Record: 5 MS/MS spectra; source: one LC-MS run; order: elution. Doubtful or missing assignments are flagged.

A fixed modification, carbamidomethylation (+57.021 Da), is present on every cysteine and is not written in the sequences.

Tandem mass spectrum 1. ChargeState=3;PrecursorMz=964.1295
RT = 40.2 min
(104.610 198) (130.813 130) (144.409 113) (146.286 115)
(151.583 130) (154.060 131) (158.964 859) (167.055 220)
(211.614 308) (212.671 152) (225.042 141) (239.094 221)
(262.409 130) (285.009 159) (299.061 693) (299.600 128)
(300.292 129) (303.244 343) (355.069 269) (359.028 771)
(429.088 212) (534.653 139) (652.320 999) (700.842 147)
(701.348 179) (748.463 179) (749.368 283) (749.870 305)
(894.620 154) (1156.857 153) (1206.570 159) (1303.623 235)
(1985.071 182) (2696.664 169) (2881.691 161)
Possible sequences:
1) SVLM(ox)DNPPPPEQAPPPPPPPQNQDEGK selected as M+1 (confidence 60%)
2) something unlisted (confidence 40%)
Precursor neutral mass: 2889.367 Da (M+1 peak)
Labelled peaks:
(104.610 198)[none] (130.813 130)[none] (144.409 113)[none] (146.286 115)[none]
(151.583 130)[none] (154.060 131)[none] (158.964 859)[none] (167.055 220)[none]
(211.614 308)[none] (212.671 152)[none] (225.042 141)[none] (239.094 221)[none]
(262.409 130)[none] (285.009 159)[none] (299.061 693)[none] (299.600 128)[none]
(300.292 129)[none] (303.244 343)[none] (355.069 269)[none] (359.028 771)[none]
(429.088 212)[none] (534.653 139)[none] (652.320 999)[y12++] (700.842 147)[y13++]
(701.348 179)[y13++ iso1] (748.463 179)[none] (749.368 283)[y14++] (749.870 305)[y14++ iso1]
(894.620 154)[none] (1156.857 153)[none] (1206.570 159)[y11] (1303.623 235)[y12]
(1985.071 182)[none] (2696.664 169)[none] (2881.691 161)[none]

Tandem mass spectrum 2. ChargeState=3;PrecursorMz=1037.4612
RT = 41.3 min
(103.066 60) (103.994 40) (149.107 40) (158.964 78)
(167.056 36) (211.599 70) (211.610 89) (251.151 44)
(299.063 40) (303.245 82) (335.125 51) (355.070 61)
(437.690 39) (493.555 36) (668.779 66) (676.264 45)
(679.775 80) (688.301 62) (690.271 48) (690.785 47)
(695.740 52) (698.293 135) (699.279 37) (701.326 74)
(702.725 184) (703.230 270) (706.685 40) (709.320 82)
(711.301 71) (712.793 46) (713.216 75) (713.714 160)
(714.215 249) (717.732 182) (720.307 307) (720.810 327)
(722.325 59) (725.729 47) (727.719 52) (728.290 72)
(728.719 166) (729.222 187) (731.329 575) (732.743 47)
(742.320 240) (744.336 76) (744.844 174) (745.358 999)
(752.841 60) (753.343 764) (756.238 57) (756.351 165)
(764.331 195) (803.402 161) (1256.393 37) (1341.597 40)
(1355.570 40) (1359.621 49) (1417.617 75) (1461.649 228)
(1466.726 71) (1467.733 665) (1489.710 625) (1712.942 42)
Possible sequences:
1) HGSGSGQSPGHGQ(deam)RGSGSGQSPSYGRHGSGSGR selected as M+2 (confidence 20%)
2) HGSGSGQSPGHGQRGSGSGQ(deam)SPSYGRHGSGSGR selected as M+2 (confidence 20%)
3) HGSGSGQ(deam)SPGHGQRGSGSGQSPSYGRHGSGSGR selected as M+2 (confidence 5%)
4) something unlisted (confidence 55%)
Precursor neutral mass: 3109.362 Da (M+2 peak)
Labelled peaks, taking the likeliest candidate:
(103.066 60)[none] (103.994 40)[none] (149.107 40)[none] (158.964 78)[none]
(167.056 36)[none] (211.599 70)[none] (211.610 89)[none] (251.151 44)[none]
(299.063 40)[none] (303.245 82)[none] (335.125 51)[none] (355.070 61)[none]
(437.690 39)[none] (493.555 36)[none] (668.779 66)[none] (676.264 45)[none]
(679.775 80)[none] (688.301 62)[none] (690.271 48)[none] (690.785 47)[none]
(695.740 52)[none] (698.293 135)[b8] (699.279 37)[none] (701.326 74)[none]
(702.725 184)[none] (703.230 270)[none] (706.685 40)[none] (709.320 82)[none]
(711.301 71)[none] (712.793 46)[none] (713.216 75)[none] (713.714 160)[none]
(714.215 249)[none] (717.732 182)[none] (720.307 307)[none] (720.810 327)[none]
(722.325 59)[none] (725.729 47)[none] (727.719 52)[none] (728.290 72)[none]
(728.719 166)[none] (729.222 187)[none] (731.329 575)[none] (732.743 47)[none]
(742.320 240)[none] (744.336 76)[none] (744.844 174)[none] (745.358 999)[y15++]
(752.841 60)[none] (753.343 764)[none] (756.238 57)[none] (756.351 165)[none]
(764.331 195)[none] (803.402 161)[none] (1256.393 37)[none] (1341.597 40)[none]
(1355.570 40)[none] (1359.621 49)[none] (1417.617 75)[none] (1461.649 228)[none]
(1466.726 71)[none] (1467.733 665)[none] (1489.710 625)[y15] (1712.942 42)[none]

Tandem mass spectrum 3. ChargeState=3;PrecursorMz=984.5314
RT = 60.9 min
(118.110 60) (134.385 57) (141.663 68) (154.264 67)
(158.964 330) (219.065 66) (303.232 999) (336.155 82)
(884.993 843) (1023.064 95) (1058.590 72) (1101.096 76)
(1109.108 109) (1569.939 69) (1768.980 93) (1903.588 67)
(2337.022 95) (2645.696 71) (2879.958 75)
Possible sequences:
1) LTSGFEVTAYIPGIGHNLQEHSVVLIR selected as M+1 (confidence 60%)
2) something unlisted (confidence 40%)
Precursor neutral mass: 2950.572 Da (M+1 peak)
Labelled peaks:
(118.110 60)[none] (134.385 57)[none] (141.663 68)[none] (154.264 67)[none]
(158.964 330)[none] (219.065 66)[none] (303.232 999)[none] (336.155 82)[TAY internal]
(884.993 843)[y16++] (1023.064 95)[y18++] (1058.590 72)[y19++] (1101.096 76)[none]
(1109.108 109)[y20++] (1569.939 69)[none] (1768.980 93)[y16] (1903.588 67)[none]
(2337.022 95)[none] (2645.696 71)[none] (2879.958 75)[none]

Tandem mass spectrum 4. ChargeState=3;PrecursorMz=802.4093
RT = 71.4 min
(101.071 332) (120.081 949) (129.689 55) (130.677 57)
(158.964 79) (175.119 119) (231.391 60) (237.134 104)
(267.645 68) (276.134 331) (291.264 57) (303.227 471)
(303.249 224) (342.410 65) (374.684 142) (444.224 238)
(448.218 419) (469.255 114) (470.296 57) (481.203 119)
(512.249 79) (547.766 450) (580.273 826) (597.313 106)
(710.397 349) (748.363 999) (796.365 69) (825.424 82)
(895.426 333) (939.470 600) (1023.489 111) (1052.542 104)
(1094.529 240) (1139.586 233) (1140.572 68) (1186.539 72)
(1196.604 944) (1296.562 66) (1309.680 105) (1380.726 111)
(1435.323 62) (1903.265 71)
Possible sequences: none found
Precursor neutral mass: 2404.206 Da

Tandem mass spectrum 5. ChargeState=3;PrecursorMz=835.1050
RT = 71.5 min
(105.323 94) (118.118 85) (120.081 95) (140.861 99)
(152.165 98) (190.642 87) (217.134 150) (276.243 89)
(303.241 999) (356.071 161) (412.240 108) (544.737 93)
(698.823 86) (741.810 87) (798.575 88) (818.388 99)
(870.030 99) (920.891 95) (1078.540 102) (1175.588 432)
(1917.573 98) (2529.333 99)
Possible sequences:
1) IELSGVGTTEINLPFITATEDGPK selected as M+1 (confidence 60%)
2) something unlisted (confidence 40%)
Precursor neutral mass: 2502.293 Da (M+1 peak)
Labelled peaks:
(105.323 94)[none] (118.118 85)[none] (120.081 95)[imm(F)] (140.861 99)[none]
(152.165 98)[none] (190.642 87)[none] (217.134 150)[none] (276.243 89)[none]
(303.241 999)[none] (356.071 161)[none] (412.240 108)[none] (544.737 93)[none]
(698.823 86)[none] (741.810 87)[none] (798.575 88)[none] (818.388 99)[y8]
(870.030 99)[none] (920.891 95)[none] (1078.540 102)[y10] (1175.588 432)[y11]
(1917.573 98)[none] (2529.333 99)[none]

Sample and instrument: Sampled organism(s): Synechocystis sp. PCC 6803. Conditions of this sample: strain: FLAG-ChlG/ΔchlG/ΔhliC; genotype: FLAG-tagged ChlG, chlG deletion, hliC knockout; material: thylakoid membranes; treatment: high light (300 µmol photons m-2 s-1); time: 2 h high light; medium: BG11; extract: anti-FLAG pulldown of FLAG-ChlG complexes. Proteins were digested with trypsin. Spectra from Q Exactive HF.